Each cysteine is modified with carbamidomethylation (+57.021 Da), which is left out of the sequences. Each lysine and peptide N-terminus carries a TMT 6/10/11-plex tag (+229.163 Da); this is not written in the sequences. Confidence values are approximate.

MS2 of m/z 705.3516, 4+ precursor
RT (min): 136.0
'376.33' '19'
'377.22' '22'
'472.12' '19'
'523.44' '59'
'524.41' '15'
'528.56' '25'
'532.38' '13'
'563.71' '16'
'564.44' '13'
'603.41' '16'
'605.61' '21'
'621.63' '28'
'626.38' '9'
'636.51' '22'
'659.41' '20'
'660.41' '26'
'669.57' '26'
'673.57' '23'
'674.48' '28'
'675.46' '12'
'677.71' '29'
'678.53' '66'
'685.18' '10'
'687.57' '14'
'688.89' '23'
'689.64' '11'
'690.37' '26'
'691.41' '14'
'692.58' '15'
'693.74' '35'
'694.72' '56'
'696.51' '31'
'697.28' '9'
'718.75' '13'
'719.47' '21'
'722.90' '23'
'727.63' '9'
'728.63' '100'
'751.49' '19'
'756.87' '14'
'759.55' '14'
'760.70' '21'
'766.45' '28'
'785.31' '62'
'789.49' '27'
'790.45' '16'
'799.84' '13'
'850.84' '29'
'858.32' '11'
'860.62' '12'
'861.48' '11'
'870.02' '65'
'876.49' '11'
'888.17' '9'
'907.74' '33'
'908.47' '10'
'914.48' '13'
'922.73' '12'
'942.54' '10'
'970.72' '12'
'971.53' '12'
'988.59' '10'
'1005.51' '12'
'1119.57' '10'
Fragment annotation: 376.33: y1+ | 523.44: y2+ | 636.51: y3+ | 751.49: y4+ | 727.63: y10++ | 785.31: y11++ | 850.84: y12++ | 907.74: y13++ | 603.41: b3+ | 674.48: b4+ | 876.49: b6+ | 1005.51: b7+ | 1119.57: b8+ | 922.73: b14++ | 728.63: b17+++ | 789.49: b5+ or b12++ | 524.41: y2+ M+1 | 675.46: b4+ M+1
Candidates:
1) ELMADSENMDVLHESHDIFK [0.99]
Molecular formula: C116[13C]8H194N28[15N]2O40S2 | Theoretical neutral mass: 2817.3719 Da | Precursor mass error: +1.9 ppm | Backbone bonds with an ion: 12 of 19 | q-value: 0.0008 | Taxon: Homo sapiens | Neutral mass: 2817.377 Da | Order not shown by the fragments: E1-M3, D5-S6, V11-E14, S15-H16

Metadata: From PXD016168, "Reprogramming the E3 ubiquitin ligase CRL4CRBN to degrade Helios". The sample originates from Homo sapiens. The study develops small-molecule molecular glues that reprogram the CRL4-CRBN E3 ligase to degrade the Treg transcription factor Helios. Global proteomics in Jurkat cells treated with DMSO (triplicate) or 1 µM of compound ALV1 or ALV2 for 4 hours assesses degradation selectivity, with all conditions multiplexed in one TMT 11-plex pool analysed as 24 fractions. Sample conditions: run type: fraction series; strain: Jurkat; material: cells; health: T-cell acute lymphoblastic leukemia cell line; time: 4 hours; tmt channels: vehicle (DMSO) x3, ALV1 1 µM, ALV2 1 µM; fraction: 15. Proteolytic enzyme: trypsin. Setup: Orbitrap Fusion Lumos, CID. Fragment m/z values are accurate only to about 0.5.